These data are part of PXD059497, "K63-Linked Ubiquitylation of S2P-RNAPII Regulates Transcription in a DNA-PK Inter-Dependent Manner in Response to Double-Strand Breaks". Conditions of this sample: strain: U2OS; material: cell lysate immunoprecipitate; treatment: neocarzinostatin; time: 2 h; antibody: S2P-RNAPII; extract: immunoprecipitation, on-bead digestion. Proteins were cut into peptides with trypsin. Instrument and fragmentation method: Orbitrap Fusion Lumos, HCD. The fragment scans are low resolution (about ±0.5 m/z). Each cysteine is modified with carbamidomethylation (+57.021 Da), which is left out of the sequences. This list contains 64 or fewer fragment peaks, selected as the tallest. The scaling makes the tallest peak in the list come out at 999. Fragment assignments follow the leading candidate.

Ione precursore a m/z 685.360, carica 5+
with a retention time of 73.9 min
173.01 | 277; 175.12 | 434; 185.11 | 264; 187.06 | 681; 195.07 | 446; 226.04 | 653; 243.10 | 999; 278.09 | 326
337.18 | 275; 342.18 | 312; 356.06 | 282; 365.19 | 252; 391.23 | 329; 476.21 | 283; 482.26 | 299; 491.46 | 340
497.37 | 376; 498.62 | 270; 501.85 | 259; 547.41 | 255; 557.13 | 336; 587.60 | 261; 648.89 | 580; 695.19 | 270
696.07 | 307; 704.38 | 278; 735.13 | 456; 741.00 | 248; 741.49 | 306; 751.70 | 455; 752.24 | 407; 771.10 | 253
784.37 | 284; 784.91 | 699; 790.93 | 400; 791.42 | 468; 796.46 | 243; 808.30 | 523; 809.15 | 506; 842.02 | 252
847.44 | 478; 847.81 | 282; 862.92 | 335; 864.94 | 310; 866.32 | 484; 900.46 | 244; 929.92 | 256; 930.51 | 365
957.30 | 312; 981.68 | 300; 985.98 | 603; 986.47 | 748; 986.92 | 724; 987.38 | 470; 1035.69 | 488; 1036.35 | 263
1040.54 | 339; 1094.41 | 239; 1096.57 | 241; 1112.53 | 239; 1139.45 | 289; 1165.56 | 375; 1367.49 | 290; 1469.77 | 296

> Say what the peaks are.
y2 278.09; y3 391.23; y8 981.68; y9 1096.57; y11(2+) 695.19; y14(2+) 864.94; y15(2+) 929.92; y16(2+) 986.47; y17(2+) 1035.69; y23(3+) 900.46; b2 243.10; b7 796.46; b15(2+) 847.81; b10-NH3 1094.41

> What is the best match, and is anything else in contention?
NQKLLQAGEENQVLELLIHRDGEFQELMK
Probability: 99%

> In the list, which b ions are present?
b2, b7 and b15.